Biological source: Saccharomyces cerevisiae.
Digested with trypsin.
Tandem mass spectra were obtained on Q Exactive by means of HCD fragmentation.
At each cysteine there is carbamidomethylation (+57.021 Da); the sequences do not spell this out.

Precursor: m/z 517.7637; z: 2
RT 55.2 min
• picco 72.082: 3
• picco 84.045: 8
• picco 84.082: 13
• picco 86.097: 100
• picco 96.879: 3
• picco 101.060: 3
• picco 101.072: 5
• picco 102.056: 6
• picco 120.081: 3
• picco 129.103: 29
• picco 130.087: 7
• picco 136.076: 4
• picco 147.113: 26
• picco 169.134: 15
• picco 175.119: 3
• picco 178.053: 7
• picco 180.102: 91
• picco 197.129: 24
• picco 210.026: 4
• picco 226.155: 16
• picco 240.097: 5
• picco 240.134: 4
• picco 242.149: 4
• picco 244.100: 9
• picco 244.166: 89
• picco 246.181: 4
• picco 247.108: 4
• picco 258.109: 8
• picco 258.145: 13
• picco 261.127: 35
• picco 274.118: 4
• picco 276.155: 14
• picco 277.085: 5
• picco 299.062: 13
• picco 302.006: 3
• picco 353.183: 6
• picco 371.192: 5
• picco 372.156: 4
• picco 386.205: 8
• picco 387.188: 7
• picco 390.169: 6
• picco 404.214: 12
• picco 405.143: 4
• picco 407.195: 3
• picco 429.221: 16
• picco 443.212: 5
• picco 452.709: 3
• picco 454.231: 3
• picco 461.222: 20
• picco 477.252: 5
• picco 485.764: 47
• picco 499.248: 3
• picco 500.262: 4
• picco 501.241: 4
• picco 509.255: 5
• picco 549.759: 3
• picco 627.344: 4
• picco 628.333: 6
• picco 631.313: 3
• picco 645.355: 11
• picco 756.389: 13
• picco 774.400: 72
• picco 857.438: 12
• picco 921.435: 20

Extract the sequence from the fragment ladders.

The neutral mass calculated from the precursor m/z 517.7637 and charge 2+ is 1033.513 Da.

Reading the y ions from the C-terminus, with water plus a proton (19.018) as the start:
y1 147.113: +128.095 = K
y2 276.155: +129.042 = E
y3 404.214: +128.059 = Q
y5 645.355: +241.141 = a gap (could be L/I + Q, in either order)
y6 774.400: +129.045 = E
y7 921.435: +147.035 = M(+15.99)
Gap between the last y ion and the whole peptide (MH+): 113.09 = L/I

We read the b series from the N-terminus, starting from a proton (1.007):
b2 261.127: +260.120 = a gap (could be L/I + M(+15.99), or P + Y, in either order)
b3 390.169: +129.042 = E
b5 631.313: +241.144 = a gap (could be L/I + Q, in either order)
Remaining mass between the last b ion and MH+ - H2O: 385.20 = residues not identified by this step

Combined: LM(ox)E{241.144}QEK. These steps give only the mass of each gap. L is written for L/I.

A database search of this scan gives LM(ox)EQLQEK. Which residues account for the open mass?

241.144: QL, 241.143 by calculation
Total: 1033.511 Da calculated, 1033.513 Da from the precursor.

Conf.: secure, 99%
Peaks accounted for:
y1+ +K: 147.11
y2+ +E: 276.16
y3+ +Q: 404.21
y5+ +QL: 645.36
y6+ +E: 774.40
y7+ +M(ox): 921.44
y7++: 461.22
b2+ +LM(ox): 261.13
b3+ +E: 390.17
b5+ +QL: 631.31
y1-H2O+: 129.10
y1-NH3+: 130.09
y2-H2O+: 258.15
y3-H2O+: 386.21
y3-NH3+: 387.19
y5-H2O+: 627.34
y5-NH3+: 628.33
y6-H2O+: 756.39
y7-CH4SO+: 857.44
y7-CH4SO++: 429.22
y7-NH3++: 452.71
b2-CH4SO+: 197.13
b3-H2O+: 372.16
b4-CH4SO+: 454.23
precursor-CH4SO++: 485.76
precursor-NH3++: 509.26
int(EQ-H2O): 240.10
int(QL): 242.15
int(EQ): 258.11
int(M(ox)E): 277.09
int(EQL-H2O): 353.18
int(EQL): 371.19
int(M(ox)EQ): 405.14
int(EQLQ): 499.25
Imm-E-H2O: 84.05
Imm-K-NH3: 84.08
Imm-L/I: 86.10
Imm-Q: 101.07
Imm-E: 102.06